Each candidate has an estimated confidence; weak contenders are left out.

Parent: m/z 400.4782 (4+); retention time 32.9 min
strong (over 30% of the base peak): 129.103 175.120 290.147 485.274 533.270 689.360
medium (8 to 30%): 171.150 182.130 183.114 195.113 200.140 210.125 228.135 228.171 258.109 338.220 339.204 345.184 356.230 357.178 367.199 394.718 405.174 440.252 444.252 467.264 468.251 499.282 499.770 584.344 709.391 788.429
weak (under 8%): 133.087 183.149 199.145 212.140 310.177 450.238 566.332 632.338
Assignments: 175.120 y(1) +R | 290.147 y(2) +D | 405.174 y(3) +D | 533.270 y(4) +K | 632.338 y(5) +V | 689.360 y(6) +G | 345.184 y(6)++ | 788.429 y(7) +V | 394.718 y(7)++ | 444.252 y(8)++ +V | 228.171 b(2) +KV | 356.230 b(3) +Q | 485.274 b(4) +E | 584.344 b(5) +V | 499.282 y(9)-H2O++ | 499.770 y(9)-NH3++ | 338.220 b(3)-H2O | 339.204 b(3)-NH3 | 467.264 b(4)-H2O | 468.251 b(4)-NH3 | 566.332 b(5)-H2O | 171.150 internal VV-CO | 199.145 internal VV | 200.140 internal VQ-CO | 228.135 internal VQ | 258.109 internal QE | 357.178 internal VQE
Assignment: KVQEVQVVGVKDDR
Probability correct: 99%
Monoisotopic mass: 1597.8788 Da
Mass error: +3.1 ppm
Bonds covered: 12 of 13
Precursor neutral mass: 1597.884 Da
Order not shown by the fragments: K1-V2

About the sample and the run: Derived from Homo sapiens. Fragmented by HCD.